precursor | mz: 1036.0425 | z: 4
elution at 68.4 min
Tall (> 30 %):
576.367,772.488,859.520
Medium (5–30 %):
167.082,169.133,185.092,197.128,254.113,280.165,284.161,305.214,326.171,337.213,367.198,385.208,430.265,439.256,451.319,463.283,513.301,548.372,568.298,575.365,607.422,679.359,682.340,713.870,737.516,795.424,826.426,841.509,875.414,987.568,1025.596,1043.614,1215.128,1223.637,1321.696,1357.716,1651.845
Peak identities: 451.32 = y1 +K[+304.2071]; 607.42 = y2 +R; 987.57 = y5 +HQD; 1357.72 = y9; 679.36 = y9²⁺; 875.41 = y12²⁺ +PQS[+79.9663]; 463.28 = b2 +[+304.2071]-SA; 576.37 = b3 +L; 772.49 = b5 +PV; 859.52 = b6 +S; 1043.61 = b8 +PS; 713.87 = y10-H3PO4²⁺; 1651.85 = y12-H3PO4; 826.43 = y12-H3PO4²⁺; 1223.64 = y19-H3PO4²⁺; 1321.70 = y21-H3PO4²⁺; 841.51 = b6-H2O; 1025.60 = b8-H2O; 548.37 = a3; 167.08 = int. SP-H2O; 169.13 = int. PV-CO; 185.09 = int. SP; 197.13 = int. PV; 284.16 = int. PVS; 326.17 = int. PVE; 385.21 = int. SPSI; 439.26 = int. PVEI; 568.30 = int. PVEIE; 682.34 = int. PVEIEN; 305.21 = whole tag
Proposed sequence: [+304.2071]-SALPVSPSISSAPVPVEIENLPQS[+79.9663]PGTDHQDRK[+304.2071], 40%; [+304.2071]-SALPVSPSISSAPVPVEIENLPQS[+79.9663]PGTDQHDRK[+304.2071], 35%
The peaks leave doubt about the order of one residue pair.

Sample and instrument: The analysed material came from Homo sapiens. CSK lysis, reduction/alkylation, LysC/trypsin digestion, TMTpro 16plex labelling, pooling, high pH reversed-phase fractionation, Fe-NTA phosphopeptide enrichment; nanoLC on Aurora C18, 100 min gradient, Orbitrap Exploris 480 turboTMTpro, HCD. Sample details: strain: HEC-50B; material: cells; time: 12 days culture; extract: phosphopeptides (Fe-NTA enrichment); mixed conditions: wild type and MAPK14 knockout, 2D monolayer and 3D spheroid; fraction: 4. Proteins were cut into peptides with trypsin. These are HCD spectra acquired on Orbitrap Exploris 480.